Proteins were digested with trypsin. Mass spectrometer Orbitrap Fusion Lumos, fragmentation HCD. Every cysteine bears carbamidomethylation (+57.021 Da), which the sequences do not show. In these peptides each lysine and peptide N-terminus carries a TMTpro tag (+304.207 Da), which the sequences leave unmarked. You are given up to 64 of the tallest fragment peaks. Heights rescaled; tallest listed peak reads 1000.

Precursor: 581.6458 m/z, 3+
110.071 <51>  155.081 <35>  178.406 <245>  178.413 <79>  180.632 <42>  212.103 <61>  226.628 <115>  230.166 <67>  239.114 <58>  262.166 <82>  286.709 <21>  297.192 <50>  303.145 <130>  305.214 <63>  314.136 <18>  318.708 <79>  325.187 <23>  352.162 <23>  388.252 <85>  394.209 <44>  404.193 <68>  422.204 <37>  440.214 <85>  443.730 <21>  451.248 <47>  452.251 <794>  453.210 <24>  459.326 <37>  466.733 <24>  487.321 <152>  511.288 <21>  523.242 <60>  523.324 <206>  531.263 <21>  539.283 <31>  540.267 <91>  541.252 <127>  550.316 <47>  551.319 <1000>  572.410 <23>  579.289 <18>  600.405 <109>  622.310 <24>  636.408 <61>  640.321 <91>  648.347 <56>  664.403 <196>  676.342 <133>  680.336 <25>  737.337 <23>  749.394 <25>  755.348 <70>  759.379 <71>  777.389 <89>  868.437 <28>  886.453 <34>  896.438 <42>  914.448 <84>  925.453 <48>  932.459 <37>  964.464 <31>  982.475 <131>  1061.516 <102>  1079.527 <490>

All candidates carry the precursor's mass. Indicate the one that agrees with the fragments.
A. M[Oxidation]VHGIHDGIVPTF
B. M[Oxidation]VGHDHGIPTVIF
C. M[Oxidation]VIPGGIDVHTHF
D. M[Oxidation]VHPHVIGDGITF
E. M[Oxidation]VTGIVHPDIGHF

M[Oxidation]VIPGGIDVHTHF, candidate C.

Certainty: very high, 99%
Annotated peaks: 110.07 = H immonium, 155.08 = PG internal, 212.10 = PGG internal, 239.11 = HT internal, 303.15 = y_2, 305.21 = cleaved tag, 325.19 = IPGG internal, 352.16 = DVH internal, 404.19 = y_3, 440.21 = PGGID internal, 452.25 = b_1, 453.21 = DVHT internal, 487.32 = b_2-CH4SO, 523.24 = y_4-H2O, 523.32 = a_2, 531.26 = y_10-H2O++, 539.28 = PGGIDV internal, 540.27 = y_10++, 541.25 = y_4, 551.32 = b_2, 600.41 = b_3-CH4SO, 622.31 = y_5-H2O, 636.41 = a_3, 640.32 = y_5, 664.40 = b_3, 737.34 = y_6-H2O, 755.35 = y_6, 868.44 = y_7, 925.45 = y_8, 964.46 = y_9-H2O, 982.48 = y_9, 1061.52 = y_10-H2O, 1079.53 = y_10